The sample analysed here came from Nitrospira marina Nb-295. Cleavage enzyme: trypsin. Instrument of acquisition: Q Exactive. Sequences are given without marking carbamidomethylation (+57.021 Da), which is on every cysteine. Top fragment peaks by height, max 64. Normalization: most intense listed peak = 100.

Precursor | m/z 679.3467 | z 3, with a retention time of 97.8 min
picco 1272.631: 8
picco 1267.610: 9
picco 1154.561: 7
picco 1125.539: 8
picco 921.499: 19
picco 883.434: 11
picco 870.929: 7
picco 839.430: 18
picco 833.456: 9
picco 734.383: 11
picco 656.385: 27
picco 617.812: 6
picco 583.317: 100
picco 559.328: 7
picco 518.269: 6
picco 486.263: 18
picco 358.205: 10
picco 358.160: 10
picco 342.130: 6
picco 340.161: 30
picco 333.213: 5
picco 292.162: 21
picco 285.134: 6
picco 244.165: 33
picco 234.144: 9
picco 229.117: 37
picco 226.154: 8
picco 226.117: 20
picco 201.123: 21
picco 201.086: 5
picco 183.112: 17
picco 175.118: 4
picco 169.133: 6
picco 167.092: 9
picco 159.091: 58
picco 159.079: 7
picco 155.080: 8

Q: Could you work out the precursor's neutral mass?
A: The calculation (m/z − 1.00728) × 3 returns 2035.018 Da.

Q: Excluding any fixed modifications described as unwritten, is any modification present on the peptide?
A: Modifications to report: none.

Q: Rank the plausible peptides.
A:
1. LDELGVHFIEGGWPGANPK (99%)

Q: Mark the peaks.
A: {"y(6)+": 583.317, "imm W": 159.091, "b(2)+": 229.117, "y(2)+": 244.165, "internal PGAN": 340.161, "a(2)+": 201.123, "y(6)++": 292.162, "internal PGA": 226.117, "y(5)+": 486.263, "y(9)+": 883.434, "y(3)+": 358.205, "b(3)+": 358.160, "b(12)+": 1267.610, "internal PG": 155.080, "y(2)-H2O+": 226.154, "y(12)+": 1272.631, "internal HF": 285.134}

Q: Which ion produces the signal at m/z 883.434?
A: The identity of the m/z 883.434 peak is y(9)+: the last 9 residues (GGWPGANPK), charge 1+.